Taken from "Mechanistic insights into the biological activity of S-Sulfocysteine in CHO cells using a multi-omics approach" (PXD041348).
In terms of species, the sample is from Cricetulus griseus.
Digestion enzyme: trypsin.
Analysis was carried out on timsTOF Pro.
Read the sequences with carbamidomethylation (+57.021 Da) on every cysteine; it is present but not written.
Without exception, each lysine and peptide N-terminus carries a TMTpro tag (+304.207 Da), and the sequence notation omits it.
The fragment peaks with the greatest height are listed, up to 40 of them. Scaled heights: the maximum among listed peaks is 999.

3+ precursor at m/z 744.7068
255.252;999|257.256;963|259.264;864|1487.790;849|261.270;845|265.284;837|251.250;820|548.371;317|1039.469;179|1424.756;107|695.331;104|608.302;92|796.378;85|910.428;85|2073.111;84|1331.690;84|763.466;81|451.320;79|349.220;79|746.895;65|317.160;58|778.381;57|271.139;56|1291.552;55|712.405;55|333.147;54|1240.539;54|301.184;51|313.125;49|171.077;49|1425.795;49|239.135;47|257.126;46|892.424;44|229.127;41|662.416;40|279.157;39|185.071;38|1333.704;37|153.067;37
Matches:
1. GMDSTNENSSAATNPK | 0.90
Mods: only the fixed ones
Chemical formula: C78[13C]14H152N22[15N]4O35S
Backbone bonds with an ion: 10 of 15
Precursor neutral mass: 2231.099 Da
Stretches of unproven order: G1-D3, N8-S9, S10-A12
Peak annotations:
255.252;999 unassigned|257.256;963 unassigned|259.264;864 unassigned|1487.790;849 unassigned|261.270;845 unassigned|265.284;837 unassigned|251.250;820 unassigned|548.371;317 y2|1039.469;179 b7|1424.756;107 unassigned|695.331;104 b4|608.302;92 b3|796.378;85 b5|910.428;85 b6|2073.111;84 unassigned|1331.690;84 unassigned|763.466;81 y4|451.320;79 y1|349.220;79 unassigned|746.895;65 unassigned|317.160;58 unassigned|778.381;57 b5-H2O|271.139;56 unassigned|1291.552;55 unassigned|712.405;55 unassigned|333.147;54 unassigned|1240.539;54 b9|301.184;51 unassigned|313.125;49 unassigned|171.077;49 unassigned|1425.795;49 unassigned|239.135;47 unassigned|257.126;46 unassigned|892.424;44 b6-H2O|229.127;41 unassigned|662.416;40 y3|279.157;39 unassigned|185.071;38 unassigned|1333.704;37 unassigned|153.067;37 unassigned